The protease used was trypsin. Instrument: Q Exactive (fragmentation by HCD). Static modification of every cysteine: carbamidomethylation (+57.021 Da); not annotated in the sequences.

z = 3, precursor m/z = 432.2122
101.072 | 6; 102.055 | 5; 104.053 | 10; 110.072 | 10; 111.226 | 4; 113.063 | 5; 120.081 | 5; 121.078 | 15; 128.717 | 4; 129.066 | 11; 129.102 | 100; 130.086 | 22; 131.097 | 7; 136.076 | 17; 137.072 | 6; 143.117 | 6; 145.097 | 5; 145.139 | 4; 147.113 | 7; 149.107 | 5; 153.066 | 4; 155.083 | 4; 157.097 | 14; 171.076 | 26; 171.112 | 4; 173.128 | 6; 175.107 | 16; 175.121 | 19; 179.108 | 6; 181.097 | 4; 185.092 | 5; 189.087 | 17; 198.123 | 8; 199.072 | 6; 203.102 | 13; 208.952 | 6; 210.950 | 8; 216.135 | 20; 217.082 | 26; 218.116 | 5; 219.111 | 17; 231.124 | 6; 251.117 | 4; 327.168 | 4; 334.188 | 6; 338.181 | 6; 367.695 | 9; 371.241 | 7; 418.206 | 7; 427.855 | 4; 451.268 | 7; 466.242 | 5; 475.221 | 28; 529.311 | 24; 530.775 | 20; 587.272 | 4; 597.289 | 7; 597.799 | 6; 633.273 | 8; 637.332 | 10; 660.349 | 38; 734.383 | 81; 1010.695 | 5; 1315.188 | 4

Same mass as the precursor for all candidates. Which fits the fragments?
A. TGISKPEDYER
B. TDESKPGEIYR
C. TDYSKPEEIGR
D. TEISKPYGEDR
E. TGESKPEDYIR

Chosen: B (TDESKPGEIYR). Count of matched b and y ions: 2 for A, 8 for B, 3 for C, 2 for D and 3 for E.

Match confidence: very strong, 99%
Peak annotations:
- 102.055: E immonium
- 136.076: Y immonium
- 175.121: y1
- 189.087: a2
- 199.072: b2-H2O
- 217.082: b2
- 338.181: y2
- 367.695: y6++
- 451.268: y3
- 530.775: y9-H2O++
- 597.289: y10++
- 637.332: y5
- 734.383: y6